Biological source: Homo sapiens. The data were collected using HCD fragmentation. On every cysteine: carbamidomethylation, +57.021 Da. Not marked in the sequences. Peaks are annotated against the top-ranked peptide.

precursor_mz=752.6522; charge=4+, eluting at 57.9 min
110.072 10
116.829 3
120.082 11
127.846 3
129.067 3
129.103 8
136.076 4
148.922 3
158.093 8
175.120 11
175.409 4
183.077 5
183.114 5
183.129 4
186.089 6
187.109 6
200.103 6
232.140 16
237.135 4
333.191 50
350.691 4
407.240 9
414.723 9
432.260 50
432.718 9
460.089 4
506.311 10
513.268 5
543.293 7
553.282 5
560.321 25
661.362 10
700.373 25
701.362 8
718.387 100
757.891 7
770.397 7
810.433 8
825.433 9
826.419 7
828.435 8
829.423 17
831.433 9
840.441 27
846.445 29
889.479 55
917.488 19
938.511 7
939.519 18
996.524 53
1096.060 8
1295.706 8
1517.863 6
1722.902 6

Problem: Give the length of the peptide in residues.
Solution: Peptide length = 29 residues.

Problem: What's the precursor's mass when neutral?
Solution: 3006.580 Da, found by subtracting 1.00728 from the m/z and multiplying the difference by 4.

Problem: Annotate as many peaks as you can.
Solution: 175.120: y1 +R; 232.140: y2 +G; 333.191: y3 +T; 432.260: y4 +V; 560.321: y5 +Q; 661.362: y6 +T; 718.387: y7 +G; 846.445: y8 +Q; 917.488: y9 +A; 407.240: b4; 506.311: b5 +V; 825.433: b8 +DGF; 938.511: b9 +I; 889.479: b17++; 996.524: b19++ +VD; 158.093: y1-NH3; 543.293: y5-NH3; 700.373: y7-H2O; 701.362: y7-NH3; 350.691: y7-H2O++; 828.435: y8-H2O; 829.423: y8-NH3; 414.723: y8-H2O++; 757.891: b15-NH3++; 831.433: b16-NH3++; 186.089: int. AN; 200.103: int. AQ; 237.135: int. VH; 110.072: Imm-H; 120.082: Imm-F

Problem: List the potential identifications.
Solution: LGVHVDGFIANVAHTFVVDVAQGTQVTGR (prob. 0.99)

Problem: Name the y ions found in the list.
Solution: y1, y2, y3, y4, y5, y6, y7, y8 and y9.

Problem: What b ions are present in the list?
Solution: b4, b5, b8, b9, b17 and b19.

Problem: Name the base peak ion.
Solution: You are looking at y7 at m/z 718.387, which corresponds to the last 7 residues (GTQVTGR), charge 1+.

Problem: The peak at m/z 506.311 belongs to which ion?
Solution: The identity of the m/z 506.311 peak is b5: the first 5 residues (LGVHV), charge 1+.